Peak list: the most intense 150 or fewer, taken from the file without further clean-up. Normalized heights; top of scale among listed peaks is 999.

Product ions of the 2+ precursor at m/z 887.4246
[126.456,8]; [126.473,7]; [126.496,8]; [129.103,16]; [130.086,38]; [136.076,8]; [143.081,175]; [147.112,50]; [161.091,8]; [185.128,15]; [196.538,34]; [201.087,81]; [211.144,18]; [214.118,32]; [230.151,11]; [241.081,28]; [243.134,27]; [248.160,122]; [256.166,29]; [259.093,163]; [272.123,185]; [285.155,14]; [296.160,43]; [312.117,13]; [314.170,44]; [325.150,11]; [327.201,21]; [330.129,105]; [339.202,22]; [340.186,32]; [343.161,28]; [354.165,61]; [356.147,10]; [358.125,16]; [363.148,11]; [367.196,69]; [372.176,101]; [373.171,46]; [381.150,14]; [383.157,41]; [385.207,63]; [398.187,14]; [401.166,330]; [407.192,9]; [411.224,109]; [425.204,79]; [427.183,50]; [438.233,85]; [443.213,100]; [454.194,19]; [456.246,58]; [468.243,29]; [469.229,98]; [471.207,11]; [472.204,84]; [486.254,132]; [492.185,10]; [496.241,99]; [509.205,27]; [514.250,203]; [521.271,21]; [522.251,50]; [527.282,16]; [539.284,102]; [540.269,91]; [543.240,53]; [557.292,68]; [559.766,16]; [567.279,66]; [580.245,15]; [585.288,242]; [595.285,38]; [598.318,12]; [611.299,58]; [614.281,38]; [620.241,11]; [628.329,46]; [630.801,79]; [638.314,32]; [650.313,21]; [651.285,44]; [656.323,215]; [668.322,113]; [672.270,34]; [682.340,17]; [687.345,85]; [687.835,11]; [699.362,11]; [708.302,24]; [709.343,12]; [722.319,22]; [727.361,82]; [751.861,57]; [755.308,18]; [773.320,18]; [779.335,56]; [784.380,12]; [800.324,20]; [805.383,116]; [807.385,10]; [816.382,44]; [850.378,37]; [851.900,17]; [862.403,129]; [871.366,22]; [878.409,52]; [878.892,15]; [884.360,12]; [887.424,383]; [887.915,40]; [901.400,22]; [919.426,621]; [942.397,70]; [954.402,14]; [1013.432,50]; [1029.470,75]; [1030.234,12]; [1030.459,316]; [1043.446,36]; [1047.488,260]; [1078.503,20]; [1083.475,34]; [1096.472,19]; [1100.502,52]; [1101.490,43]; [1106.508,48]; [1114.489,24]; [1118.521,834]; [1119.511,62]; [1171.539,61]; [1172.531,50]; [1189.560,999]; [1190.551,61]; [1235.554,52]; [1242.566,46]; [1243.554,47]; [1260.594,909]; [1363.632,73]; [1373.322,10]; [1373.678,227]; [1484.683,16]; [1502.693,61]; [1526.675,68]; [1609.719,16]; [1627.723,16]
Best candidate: AAEELAAAQGGHEQYTK, 0.99
Elemental formula: C75H116N22O28; Mass error: +1.0 ppm; Bonds covered: 16 of 16; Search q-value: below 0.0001; From protein: WW domain-containing protein (SMACR_12886, A0A8S8ZYV8); Protein positions: 4535-4551; Taxon: Sordaria macrospora; Precursor neutral mass: 1772.835 Da; Residues whose order the peaks leave open: none
Peak assignments:
y1+: 147.112
y2+: 248.160
y3+: 411.224
y4+: 539.284
y5+: 668.322
y6+: 805.383
y7+: 862.403
y8+: 919.426
y9+: 1047.488
y10+: 1118.521
y10++: 559.766
y11+: 1189.560
y11++: 595.285
y12+: 1260.594
y12++: 630.801
y13+: 1373.678
y13++: 687.345
y14++: 751.861
y15++: 816.382
y16++: 851.900
b2+: 143.081
b3+: 272.123
b4+: 401.166
b5+: 514.250
b6+: 585.288
b7+: 656.323
b8+: 727.361
b13+: 1235.554
b14+: 1363.632
b15+: 1526.675
b16+: 1627.723
y1-H2O+: 129.103
y1-NH3+: 130.086
y2-H2O+: 230.151
y4-H2O+: 521.271
y4-NH3+: 522.251
y5-H2O+: 650.313
y9-H2O+: 1029.470
y9-NH3+: 1030.459
y10-H2O+: 1100.502
y10-NH3+: 1101.490
y11-H2O+: 1171.539
y15-H2O++: 807.385
b4-H2O+: 383.157
b5-H2O+: 496.241
b6-H2O+: 567.279
b7-H2O+: 638.314
b8-H2O+: 709.343
b16-H2O+: 1609.719
a4+: 373.171
a5+: 486.254
a6+: 557.292
a7+: 628.329
a8+: 699.362
p-H2O++: 878.409
p++: 887.424
internal LA: 185.128
internal AE: 201.087
internal AAA: 214.118
internal EE-H2O: 241.081
internal EL: 243.134
internal LAA: 256.166
internal EE: 259.093
internal ELA-H2O: 296.160
internal AEE-H2O: 312.117
internal ELA: 314.170
internal LAAA: 327.201
internal AEE: 330.129
internal EEL-H2O: 354.165
internal EEL: 372.176
internal GGHE: 381.150
internal ELAA: 385.207
internal AEEL: 443.213
imm. Y: 136.076

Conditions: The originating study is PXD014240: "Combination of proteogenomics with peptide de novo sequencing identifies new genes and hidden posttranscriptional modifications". The biological source of the sample is Sordaria macrospora. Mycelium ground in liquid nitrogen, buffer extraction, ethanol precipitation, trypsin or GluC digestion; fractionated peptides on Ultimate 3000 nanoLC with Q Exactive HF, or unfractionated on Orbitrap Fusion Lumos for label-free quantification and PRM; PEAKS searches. Sample conditions: strain: R19027 (wild type); genotype: wild type; genome: PRJNA391581; material: mycelium; time: 7 days; medium: BMM liquid medium; method: trypsin digestion, pH 8. Digestion: trypsin.